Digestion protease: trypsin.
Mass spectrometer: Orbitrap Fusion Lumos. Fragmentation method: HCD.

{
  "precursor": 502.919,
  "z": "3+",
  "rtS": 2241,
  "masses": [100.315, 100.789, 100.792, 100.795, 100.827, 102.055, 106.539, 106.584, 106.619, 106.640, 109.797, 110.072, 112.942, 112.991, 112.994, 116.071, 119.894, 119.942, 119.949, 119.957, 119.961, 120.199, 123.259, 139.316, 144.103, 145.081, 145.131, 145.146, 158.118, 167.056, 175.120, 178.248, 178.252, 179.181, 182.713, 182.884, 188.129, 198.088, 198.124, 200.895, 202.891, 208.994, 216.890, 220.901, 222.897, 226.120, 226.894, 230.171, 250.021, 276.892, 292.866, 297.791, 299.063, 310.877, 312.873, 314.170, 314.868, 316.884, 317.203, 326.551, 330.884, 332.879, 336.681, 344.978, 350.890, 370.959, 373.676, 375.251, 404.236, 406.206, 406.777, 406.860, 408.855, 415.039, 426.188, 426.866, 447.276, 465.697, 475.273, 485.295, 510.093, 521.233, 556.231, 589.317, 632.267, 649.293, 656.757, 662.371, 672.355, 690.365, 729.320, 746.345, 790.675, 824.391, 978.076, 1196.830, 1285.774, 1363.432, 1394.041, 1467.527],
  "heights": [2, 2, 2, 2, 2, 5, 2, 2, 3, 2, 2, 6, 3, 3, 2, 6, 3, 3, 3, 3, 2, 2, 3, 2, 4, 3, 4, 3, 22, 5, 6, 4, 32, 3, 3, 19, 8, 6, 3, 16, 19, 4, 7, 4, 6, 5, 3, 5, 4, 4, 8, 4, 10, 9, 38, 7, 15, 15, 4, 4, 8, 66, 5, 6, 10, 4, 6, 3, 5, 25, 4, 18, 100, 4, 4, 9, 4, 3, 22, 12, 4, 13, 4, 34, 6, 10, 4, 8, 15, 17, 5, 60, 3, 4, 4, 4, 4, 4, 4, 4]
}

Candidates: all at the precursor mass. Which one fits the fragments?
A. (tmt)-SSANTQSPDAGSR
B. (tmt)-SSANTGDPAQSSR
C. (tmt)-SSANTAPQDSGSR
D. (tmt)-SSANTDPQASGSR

Choose C, (tmt)-SSANTAPQDSGSR.

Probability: 0.99
Ions assigned: y1 at 175.12, y4 at 406.21, y5 at 521.23, y6 at 649.29, y7 at 746.35, y7^2+ at 373.68, b1 at 317.20, b2 at 404.24, b3 at 475.27, b4 at 589.32, b5 at 690.37, y6-NH3 at 632.27, y7-NH3 at 729.32, b5-H2O at 672.36, a3 at 447.28, a5 at 662.37, whole tag at 230.17